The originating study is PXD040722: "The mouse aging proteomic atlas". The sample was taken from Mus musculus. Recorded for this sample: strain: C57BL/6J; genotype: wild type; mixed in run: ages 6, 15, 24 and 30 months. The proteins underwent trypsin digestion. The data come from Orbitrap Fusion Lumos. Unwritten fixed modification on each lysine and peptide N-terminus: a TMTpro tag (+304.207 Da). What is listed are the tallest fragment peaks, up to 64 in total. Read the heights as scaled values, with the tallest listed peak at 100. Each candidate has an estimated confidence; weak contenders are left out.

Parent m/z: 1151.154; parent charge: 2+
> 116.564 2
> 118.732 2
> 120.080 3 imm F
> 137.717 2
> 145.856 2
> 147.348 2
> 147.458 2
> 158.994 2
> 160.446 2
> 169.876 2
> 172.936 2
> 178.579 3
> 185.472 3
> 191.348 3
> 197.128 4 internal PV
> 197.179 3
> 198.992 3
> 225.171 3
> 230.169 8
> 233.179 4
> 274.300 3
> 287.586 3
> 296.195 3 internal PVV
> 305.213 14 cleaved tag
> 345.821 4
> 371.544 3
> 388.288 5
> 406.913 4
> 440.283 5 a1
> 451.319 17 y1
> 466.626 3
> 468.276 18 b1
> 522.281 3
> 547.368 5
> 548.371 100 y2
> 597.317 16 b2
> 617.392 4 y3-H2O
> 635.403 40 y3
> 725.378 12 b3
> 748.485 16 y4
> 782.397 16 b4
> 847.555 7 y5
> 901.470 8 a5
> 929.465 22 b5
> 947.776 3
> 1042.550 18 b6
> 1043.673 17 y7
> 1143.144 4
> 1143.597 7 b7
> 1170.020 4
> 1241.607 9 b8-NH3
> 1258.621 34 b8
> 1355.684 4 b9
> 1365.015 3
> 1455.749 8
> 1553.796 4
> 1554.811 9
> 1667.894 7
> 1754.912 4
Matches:
1) YEQGFITDPVVLSPK: confident
Modified residues: only the fixed ones
Formula: C95[13C]14H171N19[15N]4O30
Calculated monoisotopic mass: 2300.2913 Da
Backbone bonds with an ion: 14 of 14
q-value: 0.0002
Species: Mus musculus
Measured neutral mass: 2300.293 Da
Order not shown by the fragments: none